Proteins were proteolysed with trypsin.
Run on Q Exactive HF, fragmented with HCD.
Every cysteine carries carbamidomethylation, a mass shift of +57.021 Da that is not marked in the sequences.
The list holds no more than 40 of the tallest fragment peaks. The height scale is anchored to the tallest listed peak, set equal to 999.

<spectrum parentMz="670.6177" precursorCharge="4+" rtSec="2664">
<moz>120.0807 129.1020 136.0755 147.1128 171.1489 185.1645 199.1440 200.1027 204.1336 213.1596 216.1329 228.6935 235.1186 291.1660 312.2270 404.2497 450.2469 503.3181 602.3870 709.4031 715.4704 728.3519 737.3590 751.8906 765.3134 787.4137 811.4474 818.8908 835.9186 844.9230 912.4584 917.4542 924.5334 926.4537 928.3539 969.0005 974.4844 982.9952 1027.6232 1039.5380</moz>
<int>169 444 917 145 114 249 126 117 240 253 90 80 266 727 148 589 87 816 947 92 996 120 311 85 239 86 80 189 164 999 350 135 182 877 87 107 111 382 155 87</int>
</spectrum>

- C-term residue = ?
  K, that is, lysine.

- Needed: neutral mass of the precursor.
  2678.442 Da = 4 × (m/z − 1.00728).

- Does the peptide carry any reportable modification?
  Nope.

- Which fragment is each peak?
  147.1128	y_1 +K
204.1336	y_2 +G
291.1660	y_3 +S
404.2497	y_4 +L
503.3181	y_5 +V
602.3870	y_6 +V
715.4704	y_7 +L
216.1329	b_2 +SK
450.2469	b_4 +PH
811.4474	b_7 +TIF
924.5334	b_8 +L
751.8906	b_13²⁺
787.4137	b_14²⁺ +A
844.9230	b_15²⁺ +D
926.4537	b_16²⁺ +Y
982.9952	b_17²⁺ +I
1039.5380	b_18²⁺ +L
129.1020	y_1-H2O
835.9186	b_15-H2O²⁺
917.4542	b_16-H2O²⁺
974.4844	b_17-NH3²⁺
171.1489	internal VV-CO
185.1645	internal LV-CO
199.1440	internal VV
213.1596	internal LV
235.1186	internal PH
312.2270	internal LVV
709.4031	internal PHTIFL
120.0807	imm F
136.0755	imm Y

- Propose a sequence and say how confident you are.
  SKPHTIFLPQHTDADYILVVLSGK 99%

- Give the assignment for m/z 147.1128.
  The peak at m/z 147.1128 is assigned to y_1, which represents the last residue (K), charge 1+.